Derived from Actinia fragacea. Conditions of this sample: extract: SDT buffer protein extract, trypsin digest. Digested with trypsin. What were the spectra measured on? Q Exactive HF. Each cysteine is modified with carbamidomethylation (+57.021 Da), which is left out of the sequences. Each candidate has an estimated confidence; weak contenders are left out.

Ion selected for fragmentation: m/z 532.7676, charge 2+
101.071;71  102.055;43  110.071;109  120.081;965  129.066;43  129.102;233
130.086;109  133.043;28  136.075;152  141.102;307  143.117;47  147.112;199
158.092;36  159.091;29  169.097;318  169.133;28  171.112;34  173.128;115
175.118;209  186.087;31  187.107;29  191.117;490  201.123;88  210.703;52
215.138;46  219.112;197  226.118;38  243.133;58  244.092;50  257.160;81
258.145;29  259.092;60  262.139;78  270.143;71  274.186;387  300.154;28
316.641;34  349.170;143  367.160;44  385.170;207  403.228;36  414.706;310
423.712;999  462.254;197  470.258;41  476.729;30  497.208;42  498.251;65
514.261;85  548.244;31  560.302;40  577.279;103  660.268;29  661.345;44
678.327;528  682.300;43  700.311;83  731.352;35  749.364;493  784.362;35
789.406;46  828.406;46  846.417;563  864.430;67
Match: FAPATDISDK, high
Calculated monoisotopic mass: 1063.5186 Da
Matched intensity: 74%
Cleavages seen: 8 of 9
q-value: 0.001
Neutral mass: 1063.521 Da
Specificity: one end was not made by the enzyme
Residues whose order the peaks leave open: F1-A2
Fragment assignments: 423.712 y8^2, 120.081 imm. F, 846.417 y8, 678.327 y6, 749.364 y7, 191.117 a2, 169.097 internal-AP, 414.706 y8-18^2, 141.102 internal-AP-28, 129.102 y1-18, 385.170 internal-PATD, 147.112 y1, 219.112 b2, 462.254 y4, 349.170 y3, 173.128 internal-IS-28, 130.086 y1-17, 577.279 y5, 201.123 internal-IS, 262.139 y2, 270.143 internal-PAT, 498.251 internal-PATDI, 828.406 y8-18, 731.352 y7-18